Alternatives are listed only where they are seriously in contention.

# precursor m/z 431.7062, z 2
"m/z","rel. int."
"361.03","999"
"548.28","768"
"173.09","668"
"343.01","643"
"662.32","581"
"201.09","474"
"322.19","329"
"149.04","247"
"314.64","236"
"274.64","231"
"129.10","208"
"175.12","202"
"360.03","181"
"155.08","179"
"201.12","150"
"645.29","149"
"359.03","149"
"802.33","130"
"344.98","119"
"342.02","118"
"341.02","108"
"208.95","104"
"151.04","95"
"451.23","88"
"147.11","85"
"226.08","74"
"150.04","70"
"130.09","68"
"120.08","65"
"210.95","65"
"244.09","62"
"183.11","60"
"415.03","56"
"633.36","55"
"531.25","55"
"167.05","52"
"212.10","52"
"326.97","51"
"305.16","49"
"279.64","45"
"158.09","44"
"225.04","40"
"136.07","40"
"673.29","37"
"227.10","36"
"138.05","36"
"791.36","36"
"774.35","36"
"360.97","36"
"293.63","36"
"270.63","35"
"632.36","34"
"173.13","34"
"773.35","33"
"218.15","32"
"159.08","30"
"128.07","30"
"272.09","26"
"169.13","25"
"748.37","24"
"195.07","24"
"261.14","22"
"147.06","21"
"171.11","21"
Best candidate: AENPEFR
Estimated probability: 99%
Molecular formula: C37H55N11O13
Precursor error: -0.3 ppm
Matched intensity: 45%
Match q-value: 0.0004
Observed mass: 861.398 Da
Residues whose order the peaks leave open: none
Fragment ions: Imm-F = 120.08, y(1)-NH3 = 158.09, a(2) = 173.09, y(1) = 175.12, b(2) = 201.09, NP internal = 212.10, EN-H2O internal = 226.08, PE internal = 227.10, EN internal = 244.09, y(4)++ = 274.64, y(2)-NH3 = 305.16, y(2) = 322.19, y(3) = 451.23, y(4)-NH3 = 531.25, y(4) = 548.28, y(5)-NH3 = 645.29, y(5) = 662.32, y(6)-H2O = 773.35, y(6) = 791.36

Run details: In terms of species, the sample is from Arabidopsis thaliana. Peptides were produced with trypsin as the protease. Which instrument and fragmentation? Orbitrap Exploris 480 and HCD.